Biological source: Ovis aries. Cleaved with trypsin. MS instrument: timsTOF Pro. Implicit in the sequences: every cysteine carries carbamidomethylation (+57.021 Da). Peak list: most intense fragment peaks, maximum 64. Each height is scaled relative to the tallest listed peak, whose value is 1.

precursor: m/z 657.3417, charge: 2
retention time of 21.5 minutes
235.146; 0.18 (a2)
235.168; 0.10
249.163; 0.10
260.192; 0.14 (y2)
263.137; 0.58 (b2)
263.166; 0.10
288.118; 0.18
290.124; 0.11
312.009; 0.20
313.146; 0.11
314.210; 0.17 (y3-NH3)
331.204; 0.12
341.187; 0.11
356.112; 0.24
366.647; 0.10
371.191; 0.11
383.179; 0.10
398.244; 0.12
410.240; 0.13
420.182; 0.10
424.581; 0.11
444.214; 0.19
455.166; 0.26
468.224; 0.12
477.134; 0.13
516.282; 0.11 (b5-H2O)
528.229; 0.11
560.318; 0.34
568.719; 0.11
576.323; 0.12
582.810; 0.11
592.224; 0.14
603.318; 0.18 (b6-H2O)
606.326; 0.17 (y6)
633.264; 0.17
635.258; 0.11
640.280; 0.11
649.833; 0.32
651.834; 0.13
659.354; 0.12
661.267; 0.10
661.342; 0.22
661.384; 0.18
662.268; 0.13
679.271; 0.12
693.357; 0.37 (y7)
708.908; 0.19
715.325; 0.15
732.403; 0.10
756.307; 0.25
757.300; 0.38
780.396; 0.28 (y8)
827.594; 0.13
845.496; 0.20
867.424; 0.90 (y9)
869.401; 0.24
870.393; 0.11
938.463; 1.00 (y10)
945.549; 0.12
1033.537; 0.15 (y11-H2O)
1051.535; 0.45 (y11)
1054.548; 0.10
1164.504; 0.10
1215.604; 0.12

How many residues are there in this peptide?
A total of 13 residues.

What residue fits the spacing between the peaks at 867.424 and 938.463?
A residue mass of 71.037, that of alanine (A), matches the observed gap of 71.039.

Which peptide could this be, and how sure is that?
{"VYIASSSGSMAIK": 0.99}

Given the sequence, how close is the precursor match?
Referenced to the computed m/z of 657.3421, the error is -0.6 ppm.